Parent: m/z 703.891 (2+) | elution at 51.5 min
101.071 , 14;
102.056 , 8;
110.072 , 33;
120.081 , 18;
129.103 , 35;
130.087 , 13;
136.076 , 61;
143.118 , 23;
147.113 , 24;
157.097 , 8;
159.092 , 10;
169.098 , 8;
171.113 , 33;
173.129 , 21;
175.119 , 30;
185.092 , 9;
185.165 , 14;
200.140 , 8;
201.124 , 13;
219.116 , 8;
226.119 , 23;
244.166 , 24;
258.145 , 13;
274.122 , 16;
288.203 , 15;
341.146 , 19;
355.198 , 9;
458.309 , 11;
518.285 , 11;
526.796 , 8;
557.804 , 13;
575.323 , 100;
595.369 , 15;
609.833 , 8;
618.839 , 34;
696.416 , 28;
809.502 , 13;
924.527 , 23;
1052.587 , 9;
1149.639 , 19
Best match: GLSPQDITHAVLR
Match confidence: confident, 99%
Also possible: none
Molecular formula: C61H103N19O19
Calculated mass: 1405.7678 Da
Species: Mus musculus
Neutral mass: 1405.767 Da
Residues the ladder does not order: G1-L2, A10-V11
Identified fragments:
ion	m/z
imm Q	101.071
imm H	110.072
a2	143.118
int SP-28	157.097
b2	171.113
int LS-28	173.129
y1	175.119
int SP	185.092
int LS	201.124
int PQ	226.119
b3	258.145
y2	288.203
int PQD	341.146
b4	355.198
y4	458.309
y9-17^2+	518.285
y9^2+	526.796
y10^2+	575.323
y5	595.369
y11-18^2+	609.833
y11^2+	618.839
y6	696.416
y7	809.502
y8	924.527
y9	1052.587
y10	1149.639

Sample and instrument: The sample originates from Mus musculus. Sample conditions: strain: T. gondii ME49 expressing GFP and luciferase; material: bone marrow-derived dendritic cells; treatment: Toxoplasma gondii infection; time: 2 h post-infection. The peptides result from digestion with trypsin. Acquired on Q Exactive HF with HCD.